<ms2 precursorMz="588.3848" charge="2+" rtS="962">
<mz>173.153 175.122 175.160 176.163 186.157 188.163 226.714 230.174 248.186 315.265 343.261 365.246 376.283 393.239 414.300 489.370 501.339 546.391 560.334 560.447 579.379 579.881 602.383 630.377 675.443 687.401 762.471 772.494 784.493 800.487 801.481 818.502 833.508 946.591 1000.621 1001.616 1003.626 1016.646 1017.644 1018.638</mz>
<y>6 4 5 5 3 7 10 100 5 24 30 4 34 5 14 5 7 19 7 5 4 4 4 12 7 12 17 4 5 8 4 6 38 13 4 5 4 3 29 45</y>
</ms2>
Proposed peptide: [TMT6plex]-LASEGIK[TMT6plex] (uncertain, 55%); [TMT6plex]-IASEGLK[TMT6plex] (uncertain, 40%)
Mass alone cannot separate the I and L versions.
Precursor neutral mass: 1174.755 Da
Peaks accounted for under the best match:
- y(1) +K[TMT6plex], 376.283
- y(2) +I, 489.370
- y(3) +G, 546.391
- y(4) +E, 675.443
- y(5) +S, 762.471
- y(6) +A, 833.508
- b(1) +[TMT6plex]-L, 343.261
- b(2) +A, 414.300
- b(3) +S, 501.339
- b(4) +E, 630.377
- b(5) +G, 687.401
- b(6) +I, 800.487
- a(1), 315.265
- a(4), 602.383
- a(6), 772.494
- precursor-H2O^2+, 579.379
- cleaved tag, 230.174
- precursor-H2O^2+ isotope, 579.881
- b(6) isotope, 801.481

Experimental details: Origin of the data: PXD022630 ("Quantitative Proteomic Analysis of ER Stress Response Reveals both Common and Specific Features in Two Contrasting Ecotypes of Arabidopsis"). The biological source of the sample is Arabidopsis thaliana. The sample: material: whole seedlings. Peptides were generated by digestion with trypsin. Instrument: Q Exactive (fragmentation by HCD).